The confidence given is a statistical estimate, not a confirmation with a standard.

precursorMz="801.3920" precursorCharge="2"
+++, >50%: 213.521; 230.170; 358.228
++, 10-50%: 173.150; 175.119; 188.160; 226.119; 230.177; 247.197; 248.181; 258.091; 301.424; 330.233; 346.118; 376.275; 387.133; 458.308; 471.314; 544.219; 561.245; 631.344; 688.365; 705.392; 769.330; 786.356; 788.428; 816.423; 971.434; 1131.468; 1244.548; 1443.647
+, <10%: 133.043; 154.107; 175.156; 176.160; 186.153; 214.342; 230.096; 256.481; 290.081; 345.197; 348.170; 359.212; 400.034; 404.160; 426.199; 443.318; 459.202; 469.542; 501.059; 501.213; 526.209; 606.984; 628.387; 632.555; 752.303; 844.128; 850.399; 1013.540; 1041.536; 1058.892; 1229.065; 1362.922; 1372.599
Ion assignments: 175.119 is y1; 561.245 is y4; 786.356 is y6; 971.434 is y8; 1131.468 is y9; 1244.548 is y10; 358.228 is b1; 471.314 is b2; 631.344 is b3; 688.365 is b4; 816.423 is b5; 1041.536 is b7; 544.219 is y4-NH3; 769.330 is y6-NH3; 330.233 is a1; 443.318 is a2; 788.428 is a5; 1013.540 is a7; 346.118 is int. C[Carbamidomethyl]GQ; 387.133 is int. PC[Carbamidomethyl]E; 459.202 is int. IC[Carbamidomethyl]GQ; 133.043 is imm(C(cam)); 230.170 is whole tag
Potential peptides:
* [TMT6plex]-QIC[Carbamidomethyl]GQPQPC[Carbamidomethyl]ER | 0.99
Calculated mass: 1600.7653 Da
Intensity explained: 56%
Bonds covered: 7 of 10
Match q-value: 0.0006
From protein: Zinc finger CCCH-type antiviral protein 1 (Zc3hav1, Q3UPF5)
Taxon: Mus musculus
Order not shown by the fragments: P6-Q7, P8-E10

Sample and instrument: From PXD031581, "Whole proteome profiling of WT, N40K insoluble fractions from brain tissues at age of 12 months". This one is from Mus musculus. Recorded for this sample: run type: fraction series; material: hippocampus; time: 12 months of age; extract: RIPA-insoluble fraction (8 M urea, 2% SDS); tmt mix: wild type and N40K transgenic; fraction: 32. Cleavage enzyme: trypsin. Instrument used: Q Exactive HF. Fragmentation used: HCD.